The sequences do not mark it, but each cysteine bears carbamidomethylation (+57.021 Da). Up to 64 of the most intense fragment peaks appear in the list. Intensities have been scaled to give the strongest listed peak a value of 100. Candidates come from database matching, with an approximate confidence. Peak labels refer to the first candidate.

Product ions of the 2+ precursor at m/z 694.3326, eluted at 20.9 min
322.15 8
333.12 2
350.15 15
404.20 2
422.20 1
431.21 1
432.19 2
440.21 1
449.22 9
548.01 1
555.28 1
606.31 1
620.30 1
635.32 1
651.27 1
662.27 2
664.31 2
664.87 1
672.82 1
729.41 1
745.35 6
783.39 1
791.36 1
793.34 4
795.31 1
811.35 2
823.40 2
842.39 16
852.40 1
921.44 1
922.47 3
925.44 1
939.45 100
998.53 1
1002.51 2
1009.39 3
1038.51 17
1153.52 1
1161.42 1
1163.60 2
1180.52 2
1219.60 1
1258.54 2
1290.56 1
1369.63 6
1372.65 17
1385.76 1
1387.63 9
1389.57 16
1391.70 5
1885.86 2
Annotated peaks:
| m/z | ion |
|---|---|
| 745.35 | y6 |
| 842.39 | y7 +P |
| 939.45 | y8 +P |
| 1038.51 | y9 +V |
| 350.15 | b2 +WY |
| 449.22 | b3 +V |
| 921.44 | y8-H2O |
| 431.21 | b3-H2O |
| 322.15 | a2 |
Candidate sequences:
* WYVPPPEDQEK (highly likely, 90%)
PTMs: none
Chemical formula: C65H90N14O20
Precursor mass error: +3.6 ppm
Bonds covered: 4 of 10
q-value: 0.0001
Precursor neutral mass: 1386.651 Da

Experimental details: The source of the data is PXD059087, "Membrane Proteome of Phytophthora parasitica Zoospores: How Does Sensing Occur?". organism=Phytophthora nicotianae. Sample details: material: zoospore flagella membrane fraction; time: zoospore stage; medium: V8 liquid medium, then 2% water agar for 7 days, zoospores released in water; extract: membrane-enriched (Mem-PER), SDS-PAGE gel band in-gel tryptic digest. Digested with trypsin. Source instrument: timsTOF Pro.